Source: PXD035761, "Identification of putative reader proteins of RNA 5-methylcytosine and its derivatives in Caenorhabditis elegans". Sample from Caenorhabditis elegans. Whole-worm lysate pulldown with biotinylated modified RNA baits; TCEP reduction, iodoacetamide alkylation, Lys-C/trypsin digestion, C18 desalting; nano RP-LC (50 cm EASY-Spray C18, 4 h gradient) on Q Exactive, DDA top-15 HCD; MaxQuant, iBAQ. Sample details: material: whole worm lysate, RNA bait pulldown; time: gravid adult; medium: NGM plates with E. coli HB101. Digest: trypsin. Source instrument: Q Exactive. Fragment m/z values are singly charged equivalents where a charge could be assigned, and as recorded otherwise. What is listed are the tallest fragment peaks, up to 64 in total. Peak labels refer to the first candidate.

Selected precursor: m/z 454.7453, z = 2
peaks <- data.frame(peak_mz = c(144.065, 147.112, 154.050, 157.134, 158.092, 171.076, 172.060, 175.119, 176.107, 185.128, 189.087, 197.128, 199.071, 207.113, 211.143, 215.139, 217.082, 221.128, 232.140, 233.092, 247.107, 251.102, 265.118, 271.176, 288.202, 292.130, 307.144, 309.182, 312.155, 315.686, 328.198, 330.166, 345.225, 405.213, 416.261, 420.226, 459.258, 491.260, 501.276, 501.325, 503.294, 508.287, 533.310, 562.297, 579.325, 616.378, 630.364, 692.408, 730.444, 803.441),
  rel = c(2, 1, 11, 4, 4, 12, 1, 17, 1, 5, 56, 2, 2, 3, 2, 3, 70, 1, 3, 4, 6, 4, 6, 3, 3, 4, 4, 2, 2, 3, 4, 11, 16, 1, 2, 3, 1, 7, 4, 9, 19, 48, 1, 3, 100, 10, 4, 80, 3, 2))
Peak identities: 175.119: y1, 288.202: y2, 345.225: y3, 508.287: y4, 579.325: y5, 692.408: y6, 217.082: b2, 330.166: b3, 158.092: y1-NH3, 271.176: y2-NH3, 328.198: y3-NH3, 491.260: y4-NH3, 562.297: y5-NH3, 803.441: y7-H2O, 199.071: b2-H2O, 312.155: b3-H2O, 189.087: a2, 157.134: int(IA-CO), 185.128: int(IA), 292.130: int(AYG), 405.213: int(IAYG)
Shortlist:
- SEIAYGLR - 99%
Modifications: none; Chemical formula: C40H65N11O13; Share of listed intensity explained: 78%; Bond coverage: 6 of 7; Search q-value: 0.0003; Order not shown by the fragments: S1-E2